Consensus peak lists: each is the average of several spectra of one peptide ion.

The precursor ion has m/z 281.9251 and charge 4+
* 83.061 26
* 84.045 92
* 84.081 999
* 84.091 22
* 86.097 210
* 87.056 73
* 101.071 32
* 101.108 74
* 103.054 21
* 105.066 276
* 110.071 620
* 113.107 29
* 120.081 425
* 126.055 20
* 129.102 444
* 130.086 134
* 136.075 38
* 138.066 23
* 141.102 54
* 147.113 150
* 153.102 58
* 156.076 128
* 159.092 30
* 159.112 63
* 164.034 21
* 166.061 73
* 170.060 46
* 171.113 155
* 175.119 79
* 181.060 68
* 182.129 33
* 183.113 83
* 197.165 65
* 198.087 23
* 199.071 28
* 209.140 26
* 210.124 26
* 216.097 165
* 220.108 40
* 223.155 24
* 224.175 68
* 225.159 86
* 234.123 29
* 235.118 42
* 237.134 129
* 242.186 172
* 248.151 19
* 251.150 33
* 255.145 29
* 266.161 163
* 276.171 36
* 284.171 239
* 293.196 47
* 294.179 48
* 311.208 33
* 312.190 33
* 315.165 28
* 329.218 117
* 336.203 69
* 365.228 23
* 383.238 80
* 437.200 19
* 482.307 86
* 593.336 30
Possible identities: {"KLSVSQVVHK": "firm"}
Mods: none
Chemical formula: C50H89N15O14
Calculated monoisotopic mass: 1123.6713 Da
Cleavages seen: 6 of 9
Species: Mus musculus
Residues the ladder does not order: K1-L2, V4-Q6
Interpreted peaks:
84.081 imm(K-NH3)
110.071 imm(H)
129.102 y1-H2O
284.171 y2
86.097 imm(L/I)
242.186 b2
266.161 y7+++
147.113 y1
130.086 y1-NH3
329.218 b3
84.045 imm(Q-NH3)
482.307 y4
225.159 b2-NH3
383.238 y3
101.108 a1
336.203 internal VVH
224.175 b2-H2O
311.208 b3-H2O
312.190 b3-NH3
101.071 imm(Q)
593.336 y5-NH3
315.165 internal VSQ
365.228 y3-H2O

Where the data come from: Sample origin: Mus musculus. Note that fragmentation was by HCD.